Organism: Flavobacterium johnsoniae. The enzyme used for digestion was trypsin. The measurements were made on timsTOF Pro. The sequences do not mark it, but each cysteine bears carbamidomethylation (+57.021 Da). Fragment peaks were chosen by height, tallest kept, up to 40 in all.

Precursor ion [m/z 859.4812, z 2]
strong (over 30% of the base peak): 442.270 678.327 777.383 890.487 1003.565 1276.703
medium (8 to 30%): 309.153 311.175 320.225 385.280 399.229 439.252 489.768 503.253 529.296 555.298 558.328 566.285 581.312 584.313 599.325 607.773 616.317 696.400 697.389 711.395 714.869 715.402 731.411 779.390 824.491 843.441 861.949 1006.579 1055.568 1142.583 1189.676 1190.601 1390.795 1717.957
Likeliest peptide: AVSAISSVILVNCSGLK
Confidence in the match: good
Chemical formula: C74H132N20O24S
Calculated monoisotopic mass: 1716.9444 Da
Matched intensity: 56%
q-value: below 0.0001
From protein: Probable bifunctional phospholipid/glycerol acyltransferase and transporter (Fjoh_1078, A5FL02)
Location: 1187-1203
Organism: Flavobacterium johnsoniae
Measured neutral mass: 1716.948 Da
Ion assignments:
678.327  y6
777.383  y7
890.487  y8
1003.565  y9
1189.676  y11
1276.703  y12
442.270  b5
529.296  b6
715.402  b8
311.175  b4-H2O
697.389  b8-H2O
1717.957  precursor